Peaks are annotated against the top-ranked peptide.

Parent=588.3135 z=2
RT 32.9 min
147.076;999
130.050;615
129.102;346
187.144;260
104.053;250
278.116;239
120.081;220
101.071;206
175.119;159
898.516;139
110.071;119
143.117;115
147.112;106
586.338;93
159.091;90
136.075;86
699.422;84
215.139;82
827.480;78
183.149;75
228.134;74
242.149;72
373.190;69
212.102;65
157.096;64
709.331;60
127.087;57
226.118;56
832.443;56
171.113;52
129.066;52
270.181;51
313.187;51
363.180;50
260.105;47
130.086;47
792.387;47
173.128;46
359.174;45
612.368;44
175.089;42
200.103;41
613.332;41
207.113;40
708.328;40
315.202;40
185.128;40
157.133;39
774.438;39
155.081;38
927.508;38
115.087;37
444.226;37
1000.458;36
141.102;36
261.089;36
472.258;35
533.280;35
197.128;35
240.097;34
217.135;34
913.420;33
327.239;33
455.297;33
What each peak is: 147.076 is y1 +Q | 278.116 is y2 +M | 327.239 is b3 +KVV | 455.297 is b4 +Q | 586.338 is b5 +M | 699.422 is b6 +L | 827.480 is b7 +Q | 898.516 is b8 +A | 129.066 is y1-H2O | 130.050 is y1-NH3 | 260.105 is y2-H2O | 261.089 is y2-NH3 | 200.103 is int QA | 228.134 is int VQ | 242.149 is int LQ | 313.187 is int LQA | 359.174 is int VQM | 373.190 is int QML | 444.226 is int MLQA | 472.258 is int VQML | 101.071 is Imm-Q | 104.053 is Imm-M
Rank 1: KVVQMLQAMQ, probability 0.99
Chemical formula: C50H90N14O14S2; Calculated monoisotopic mass: 1174.6202 Da; Intensity explained: 52%; Cleavages seen: 7 of 9; Peptide ends: one end was not made by the enzyme; Order not shown by the fragments: K1-V3

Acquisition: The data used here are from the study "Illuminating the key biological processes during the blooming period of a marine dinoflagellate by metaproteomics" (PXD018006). This sample is of Prorocentrum donghaiense origin. Metaproteomic comparison of field-collected cells of the bloom-forming marine dinoflagellate Prorocentrum donghaiense at non-bloom, mid-bloom and late-bloom stages, asking how high biomass growth is sustained under low CO2 and inorganic nutrients. The deposited runs appear to be high-pH fractions of peptide samples. The digestion used trypsin. The spectra come from Q Exactive HF, and fragmentation was by HCD.